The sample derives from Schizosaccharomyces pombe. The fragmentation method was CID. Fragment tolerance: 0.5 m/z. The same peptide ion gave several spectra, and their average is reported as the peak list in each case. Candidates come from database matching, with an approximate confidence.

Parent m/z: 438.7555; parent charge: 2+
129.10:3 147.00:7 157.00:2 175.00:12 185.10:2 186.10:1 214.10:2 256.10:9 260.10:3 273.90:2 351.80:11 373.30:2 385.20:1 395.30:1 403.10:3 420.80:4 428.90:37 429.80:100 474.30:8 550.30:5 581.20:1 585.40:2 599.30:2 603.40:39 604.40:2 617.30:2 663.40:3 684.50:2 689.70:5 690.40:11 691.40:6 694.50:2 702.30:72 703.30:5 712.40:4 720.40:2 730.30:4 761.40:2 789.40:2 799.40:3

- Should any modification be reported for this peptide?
  No, none to report.

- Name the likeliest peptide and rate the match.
  SSVETILK (confident)

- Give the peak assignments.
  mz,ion
429.80,parent-H2O^2
702.30,y6
603.40,y5
175.00,b2
351.80,y6^2
256.10,b3-H2O
474.30,y4
703.30,y6 iso1
712.40,b7-H2O
730.30,b7
260.10,y2
403.10,b4
129.10,y1-H2O
599.30,b6-H2O
604.40,y5 iso1
789.40,y7
157.00,b2-H2O

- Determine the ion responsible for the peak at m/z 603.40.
  It is y5 at m/z 603.40: the last 5 residues (ETILK), charge 1+.

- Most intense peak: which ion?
  m/z 429.80 is labelled parent-H2O^2, which refers to the whole peptide after loss of water.